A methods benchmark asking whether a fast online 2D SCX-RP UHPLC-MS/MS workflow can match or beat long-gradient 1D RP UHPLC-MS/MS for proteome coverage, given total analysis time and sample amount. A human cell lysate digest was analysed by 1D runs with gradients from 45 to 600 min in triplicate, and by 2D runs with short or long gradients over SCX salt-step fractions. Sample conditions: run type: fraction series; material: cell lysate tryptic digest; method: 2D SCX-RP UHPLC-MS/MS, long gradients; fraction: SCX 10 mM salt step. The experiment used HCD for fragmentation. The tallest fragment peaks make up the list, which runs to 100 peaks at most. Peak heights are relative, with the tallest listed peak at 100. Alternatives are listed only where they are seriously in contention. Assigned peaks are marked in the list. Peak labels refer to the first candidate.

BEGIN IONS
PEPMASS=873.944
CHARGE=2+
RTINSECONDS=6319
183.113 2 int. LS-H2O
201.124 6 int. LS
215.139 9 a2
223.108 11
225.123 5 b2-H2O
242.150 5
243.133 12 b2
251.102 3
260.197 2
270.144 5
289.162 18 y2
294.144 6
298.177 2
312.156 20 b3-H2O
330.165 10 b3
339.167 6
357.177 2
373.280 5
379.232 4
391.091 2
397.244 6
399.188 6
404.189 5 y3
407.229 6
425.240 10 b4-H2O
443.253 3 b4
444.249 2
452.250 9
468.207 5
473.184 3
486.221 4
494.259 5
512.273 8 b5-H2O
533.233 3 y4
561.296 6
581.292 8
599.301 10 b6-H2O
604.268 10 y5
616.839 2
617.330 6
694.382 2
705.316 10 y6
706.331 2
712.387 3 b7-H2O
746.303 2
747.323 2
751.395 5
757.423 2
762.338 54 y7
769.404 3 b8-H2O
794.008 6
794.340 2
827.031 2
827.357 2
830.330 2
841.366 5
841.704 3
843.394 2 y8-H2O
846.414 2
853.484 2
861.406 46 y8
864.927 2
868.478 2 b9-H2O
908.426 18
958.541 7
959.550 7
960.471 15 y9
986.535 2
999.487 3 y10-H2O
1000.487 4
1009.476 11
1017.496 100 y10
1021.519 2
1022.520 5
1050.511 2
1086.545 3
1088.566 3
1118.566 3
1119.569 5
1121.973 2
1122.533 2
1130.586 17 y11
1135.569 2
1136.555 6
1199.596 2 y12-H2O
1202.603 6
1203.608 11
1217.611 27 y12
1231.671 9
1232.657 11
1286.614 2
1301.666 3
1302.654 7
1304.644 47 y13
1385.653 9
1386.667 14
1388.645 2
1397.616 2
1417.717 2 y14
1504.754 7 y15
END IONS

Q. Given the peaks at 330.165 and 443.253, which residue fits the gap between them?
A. The residue matching the gap of 113.088 is leucine or isoleucine (L/I), residue mass 113.084.

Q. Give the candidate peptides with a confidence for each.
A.
- Q(+0.98)LSISSIGVVGTAEDNR: confident, 99%